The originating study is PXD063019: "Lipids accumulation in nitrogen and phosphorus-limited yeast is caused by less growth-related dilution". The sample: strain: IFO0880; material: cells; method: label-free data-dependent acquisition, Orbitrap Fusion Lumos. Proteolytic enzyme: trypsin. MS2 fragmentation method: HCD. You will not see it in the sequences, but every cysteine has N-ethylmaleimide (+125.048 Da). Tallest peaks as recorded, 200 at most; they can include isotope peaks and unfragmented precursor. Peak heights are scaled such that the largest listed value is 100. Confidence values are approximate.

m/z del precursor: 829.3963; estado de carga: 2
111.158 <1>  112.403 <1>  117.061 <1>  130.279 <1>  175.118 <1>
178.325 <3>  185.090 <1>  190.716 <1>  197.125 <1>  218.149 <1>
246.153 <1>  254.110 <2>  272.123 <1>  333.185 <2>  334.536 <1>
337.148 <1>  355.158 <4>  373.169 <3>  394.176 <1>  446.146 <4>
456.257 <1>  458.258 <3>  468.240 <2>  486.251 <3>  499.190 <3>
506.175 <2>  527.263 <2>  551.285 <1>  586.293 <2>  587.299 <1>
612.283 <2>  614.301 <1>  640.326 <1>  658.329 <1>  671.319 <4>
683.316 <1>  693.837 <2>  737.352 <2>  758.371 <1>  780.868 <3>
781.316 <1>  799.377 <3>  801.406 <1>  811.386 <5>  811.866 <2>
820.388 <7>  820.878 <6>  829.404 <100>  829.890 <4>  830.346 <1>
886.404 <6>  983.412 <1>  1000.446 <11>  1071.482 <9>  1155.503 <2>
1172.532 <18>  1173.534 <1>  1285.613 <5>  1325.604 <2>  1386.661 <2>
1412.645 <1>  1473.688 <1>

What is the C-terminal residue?
Arginine, i.e. R.

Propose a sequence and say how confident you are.
PSSTLTANSQGSGHSAR [99%]

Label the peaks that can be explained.
175.118 y1+, 246.153 y2+, 333.185 y3+, 527.263 y5+, 614.301 y6+, 671.319 y7+, 799.377 y8+, 886.404 y9+, 1000.446 y10+, 1071.482 y11+, 1172.532 y12+, 1285.613 y13+, 1386.661 y14+, 693.837 y14++, 1473.688 y15+, 737.352 y15++, 780.868 y16++, 185.090 b2+, 272.123 b3+, 373.169 b4+, 486.251 b5+, 658.329 b7+, 1325.604 b14+, 1412.645 b15+, 983.412 y10-NH3+, 1155.503 y12-NH3+, 254.110 b3-H2O+, 355.158 b4-H2O+, 468.240 b5-H2O+, 640.326 b7-H2O+, 458.258 a5+, 820.388 precursor-H2O++, 820.878 precursor-NH3++, 1173.534 y12+ M+1

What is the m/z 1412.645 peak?
m/z 1412.645: b15+, the first 15 residues (PSSTLTANSQGSGHS), charge 1+.

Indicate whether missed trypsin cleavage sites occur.
No, none.

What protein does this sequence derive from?
BY PROTMAP: gi|342321166|gb|EGU13101.1| Amidohydrolase family protein [Rhodotorula glutinis ATCC 204091] (FGENESH: predicted gene_12.210, A0A0K3CKJ7, Rhodotorula toruloides), residues 130 to 146; number of other genes with the same peptide: 1.

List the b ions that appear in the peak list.
b2, b3, b4, b5, b7, b14 and b15.